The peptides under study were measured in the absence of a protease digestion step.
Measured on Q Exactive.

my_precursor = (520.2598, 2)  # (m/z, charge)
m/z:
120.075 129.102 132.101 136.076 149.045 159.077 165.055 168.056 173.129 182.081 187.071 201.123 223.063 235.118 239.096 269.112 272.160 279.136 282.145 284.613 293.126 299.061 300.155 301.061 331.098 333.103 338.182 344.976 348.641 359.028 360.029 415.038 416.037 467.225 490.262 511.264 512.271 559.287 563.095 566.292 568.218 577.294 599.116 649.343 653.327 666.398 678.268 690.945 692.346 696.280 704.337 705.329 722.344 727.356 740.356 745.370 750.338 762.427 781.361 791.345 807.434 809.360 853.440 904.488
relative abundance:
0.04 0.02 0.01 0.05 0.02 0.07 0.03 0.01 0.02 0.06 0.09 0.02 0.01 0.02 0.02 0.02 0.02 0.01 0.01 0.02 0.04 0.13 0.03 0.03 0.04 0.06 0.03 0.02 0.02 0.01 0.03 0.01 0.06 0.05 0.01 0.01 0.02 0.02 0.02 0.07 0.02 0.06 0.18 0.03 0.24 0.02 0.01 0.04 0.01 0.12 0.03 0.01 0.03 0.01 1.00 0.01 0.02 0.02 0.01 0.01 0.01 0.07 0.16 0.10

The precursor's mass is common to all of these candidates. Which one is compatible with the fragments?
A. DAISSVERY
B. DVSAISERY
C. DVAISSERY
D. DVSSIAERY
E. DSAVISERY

A, peptide DAISSVERY.

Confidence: confident
Ions assigned: 136.076 [imm. Y], 159.077 [a2], 173.129 [internal-IS-CO], 182.081 [y1], 187.071 [b2], 201.123 [internal-IS], 272.160 [a3], 282.145 [b3-H2O], 300.155 [b3], 338.182 [y2], 467.225 [y3], 566.292 [y4], 653.327 [y5], 722.344 [y6-H2O], 740.356 [y6], 853.440 [y7]